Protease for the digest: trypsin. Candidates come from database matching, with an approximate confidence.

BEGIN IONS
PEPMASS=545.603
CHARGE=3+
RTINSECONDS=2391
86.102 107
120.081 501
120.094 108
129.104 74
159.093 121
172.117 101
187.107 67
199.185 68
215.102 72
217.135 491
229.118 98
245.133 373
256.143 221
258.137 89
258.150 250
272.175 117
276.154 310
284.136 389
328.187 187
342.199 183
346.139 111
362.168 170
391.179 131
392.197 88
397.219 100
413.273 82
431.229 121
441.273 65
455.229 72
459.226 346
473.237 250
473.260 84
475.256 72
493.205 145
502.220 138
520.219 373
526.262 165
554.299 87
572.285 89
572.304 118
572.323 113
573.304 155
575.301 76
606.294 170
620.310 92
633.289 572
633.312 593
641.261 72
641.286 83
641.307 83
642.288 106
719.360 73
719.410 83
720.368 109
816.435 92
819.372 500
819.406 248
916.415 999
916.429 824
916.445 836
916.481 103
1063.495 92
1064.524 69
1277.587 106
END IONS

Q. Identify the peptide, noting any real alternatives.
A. MLIDVFPWIEDEK
Confidence: secure, 99%
Other candidates: none

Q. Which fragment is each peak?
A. 120.081 Imm-F, 159.093 Imm-W, 217.135 a2, 245.133 b2, 276.154 y2, 342.199 LID internal, 362.168 DVF internal, 391.179 y3, 397.219 PWI internal, 455.229 b4-H2O, 473.237 b4, 502.220 y4-H2O, 520.219 y4, 526.262 PWIE internal, 554.299 b5-H2O, 572.304 b5, 633.312 y5, 641.286 PWIED internal, 719.360 b6, 816.435 b7, 819.372 y6, 916.445 y7, 1063.495 y8, 1277.587 y10